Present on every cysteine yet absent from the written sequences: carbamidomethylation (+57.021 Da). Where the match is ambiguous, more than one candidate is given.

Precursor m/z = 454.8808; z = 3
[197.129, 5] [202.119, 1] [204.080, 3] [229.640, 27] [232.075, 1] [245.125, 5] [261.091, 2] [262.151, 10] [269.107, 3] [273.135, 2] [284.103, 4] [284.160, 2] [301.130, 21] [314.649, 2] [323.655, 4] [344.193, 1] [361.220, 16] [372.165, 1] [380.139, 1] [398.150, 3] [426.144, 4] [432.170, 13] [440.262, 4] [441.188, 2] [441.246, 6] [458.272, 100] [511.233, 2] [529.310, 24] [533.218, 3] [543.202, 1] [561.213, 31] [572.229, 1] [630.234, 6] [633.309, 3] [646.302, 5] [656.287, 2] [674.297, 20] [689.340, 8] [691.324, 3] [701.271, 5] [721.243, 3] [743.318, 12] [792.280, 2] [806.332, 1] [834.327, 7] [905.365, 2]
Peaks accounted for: 197.129 = PV internal | 204.080 = CA-CO internal | 229.640 = y4^2 | 232.075 = CA internal | 245.125 = y2-NH3 | 261.091 = ME internal | 262.151 = y2 | 269.107 = HM internal | 273.135 = a2 | 284.160 = PVS internal | 301.130 = b2 | 344.193 = y3-NH3 | 361.220 = y3 | 380.139 = HME-H2O internal | 398.150 = HME internal | 432.170 = b3 | 440.262 = y4-H2O | 441.246 = y4-NH3 | 458.272 = y4 | 511.233 = HMEI internal | 529.310 = y5 | 533.218 = a4 | 543.202 = b4-H2O | 561.213 = b4 | 646.302 = a5 | 656.287 = b5-H2O | 674.297 = b5 | 689.340 = y6 | 806.332 = a6 | 834.327 = b6 | 905.365 = b7
Candidate peptides:
1. YHMEICAPVSR (prob. 0.99)
Modifications: only the fixed ones
Molecular formula: C58H91N17O17S2
Theoretical neutral mass: 1361.6220 Da
Share of listed intensity explained: 86%
From protein: NADPH--cytochrome P450 reductase (cprA, G0S5R5)
Protein positions: 482-492
Taxon: Chaetomium thermophilum
Precursor neutral mass: 1361.621 Da

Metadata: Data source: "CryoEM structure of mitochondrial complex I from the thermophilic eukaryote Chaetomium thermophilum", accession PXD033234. Derived from Thermochaetoides thermophila. Purified complex I reduced with TCEP, alkylated with IAA, digested on S-Trap, C18 desalted; nanoLC on 50 cm C18 column, 45 min gradient, Orbitrap Fusion Lumos data-dependent HCD. Sample details: material: purified mitochondrial complex I. enzyme=trypsin. Tandem mass spectra were obtained on Orbitrap Fusion Lumos by means of HCD fragmentation.